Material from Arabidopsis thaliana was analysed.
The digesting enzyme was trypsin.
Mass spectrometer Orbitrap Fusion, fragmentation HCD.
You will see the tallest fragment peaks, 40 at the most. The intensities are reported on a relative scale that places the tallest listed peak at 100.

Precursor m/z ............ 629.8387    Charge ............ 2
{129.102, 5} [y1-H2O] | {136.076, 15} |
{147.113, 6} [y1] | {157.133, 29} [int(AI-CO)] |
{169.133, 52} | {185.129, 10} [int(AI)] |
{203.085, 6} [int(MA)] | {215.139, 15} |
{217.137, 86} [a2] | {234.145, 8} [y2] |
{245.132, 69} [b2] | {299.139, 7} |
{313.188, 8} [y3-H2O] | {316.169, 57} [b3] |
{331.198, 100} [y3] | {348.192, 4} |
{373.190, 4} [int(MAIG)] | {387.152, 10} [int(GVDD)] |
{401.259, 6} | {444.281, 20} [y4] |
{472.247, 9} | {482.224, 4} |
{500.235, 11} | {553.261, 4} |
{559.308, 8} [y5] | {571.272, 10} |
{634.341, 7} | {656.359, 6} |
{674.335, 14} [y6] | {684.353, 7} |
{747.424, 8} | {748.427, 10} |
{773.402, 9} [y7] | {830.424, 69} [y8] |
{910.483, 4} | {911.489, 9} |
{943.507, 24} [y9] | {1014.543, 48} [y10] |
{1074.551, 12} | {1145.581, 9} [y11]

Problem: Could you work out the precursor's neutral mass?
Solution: 1257.663 Da; that is (m/z − 1.00728) times 2.

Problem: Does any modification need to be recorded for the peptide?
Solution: No, none to report.

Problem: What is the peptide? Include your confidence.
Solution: IMAIGVDDIPSK - 0.99